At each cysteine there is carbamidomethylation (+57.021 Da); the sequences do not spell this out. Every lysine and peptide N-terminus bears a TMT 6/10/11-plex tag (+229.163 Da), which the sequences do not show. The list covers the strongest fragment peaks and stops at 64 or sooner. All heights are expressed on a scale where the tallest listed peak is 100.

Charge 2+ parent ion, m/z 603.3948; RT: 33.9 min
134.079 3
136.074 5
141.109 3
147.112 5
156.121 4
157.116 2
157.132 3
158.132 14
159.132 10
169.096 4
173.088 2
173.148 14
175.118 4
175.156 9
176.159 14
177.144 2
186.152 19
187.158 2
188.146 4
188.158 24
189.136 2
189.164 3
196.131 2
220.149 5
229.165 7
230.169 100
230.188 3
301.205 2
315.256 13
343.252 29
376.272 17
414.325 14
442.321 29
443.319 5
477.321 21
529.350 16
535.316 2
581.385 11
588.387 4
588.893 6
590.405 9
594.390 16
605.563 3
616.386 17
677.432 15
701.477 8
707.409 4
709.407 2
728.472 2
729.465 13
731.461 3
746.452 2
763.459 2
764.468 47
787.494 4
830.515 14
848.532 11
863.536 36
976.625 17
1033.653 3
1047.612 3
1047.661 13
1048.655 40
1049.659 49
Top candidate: LVSSLTK (98%)
Modifications: only the fixed ones; Chemical formula: C49[13C]8H102N10[15N]2O15; Calculated mass: 1204.7797 Da; Mass error: -3.8 ppm; Share of listed intensity explained: 54%; Backbone bonds with an ion: 6 of 6; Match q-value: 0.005; Protein: Gamma-coat protein (HaLaN_05981, A0A699YK76); Residues: 200-206; Observed mass: 1204.775 Da; Order not shown by the fragments: none
Annotation: 230.169 = tag ion | 315.256 = a1 | 343.252 = b1 | 376.272 = y1 | 414.325 = a2 | 442.321 = b2 | 477.321 = y2 | 529.350 = b3 | 588.387 = a4 | 590.405 = y3 | 594.390 = p-H2O 2+ | 616.386 = b4 | 677.432 = y4 | 701.477 = a5 | 729.465 = b5 | 746.452 = y5-H2O | 764.468 = y5 | 830.515 = b6 | 863.536 = y6

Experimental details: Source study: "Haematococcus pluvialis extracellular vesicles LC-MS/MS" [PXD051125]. Conditions of this sample: organism: Haematococcus pluvialis; material: extracellular vesicles from culture medium; treatment: high light (350 µmol/m2/s) and sodium acetate (45 mM) stress; extract: exosome protein extraction kit, tryptic peptides; method: TMT labelling, HPLC fractionation, LC-MS/MS. The protease here was trypsin.